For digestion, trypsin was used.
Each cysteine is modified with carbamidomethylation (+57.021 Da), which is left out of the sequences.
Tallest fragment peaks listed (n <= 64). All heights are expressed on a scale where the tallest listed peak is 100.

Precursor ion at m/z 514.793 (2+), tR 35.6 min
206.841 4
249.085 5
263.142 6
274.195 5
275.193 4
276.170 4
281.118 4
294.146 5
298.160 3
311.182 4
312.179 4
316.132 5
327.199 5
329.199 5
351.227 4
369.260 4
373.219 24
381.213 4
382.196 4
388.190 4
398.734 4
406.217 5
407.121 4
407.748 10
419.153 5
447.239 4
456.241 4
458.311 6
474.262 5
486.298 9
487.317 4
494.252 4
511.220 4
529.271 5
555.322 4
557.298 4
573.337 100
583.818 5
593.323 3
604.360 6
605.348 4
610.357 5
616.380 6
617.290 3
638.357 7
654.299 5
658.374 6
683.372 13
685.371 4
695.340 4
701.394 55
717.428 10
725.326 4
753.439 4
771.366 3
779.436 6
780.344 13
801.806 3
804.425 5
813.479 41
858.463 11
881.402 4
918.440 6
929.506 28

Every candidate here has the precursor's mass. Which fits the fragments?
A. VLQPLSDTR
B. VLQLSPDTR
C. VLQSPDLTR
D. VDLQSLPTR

Choice D, VDLQSLPTR. Matched b and y fragment ions: 2 for A, 2 for B, 2 for C and 8 for D.

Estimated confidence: 0.99
Annotated peaks: 276.170 y_2, 373.219 y_3, 486.298 y_4, 573.337 y_5, 701.394 y_6, 407.748 y_7^2+, 929.506 y_8, 456.241 b_4, 555.322 y_5-H2O, 683.372 y_6-H2O, 398.734 y_7-H2O^2+, 638.357 b_6-H2O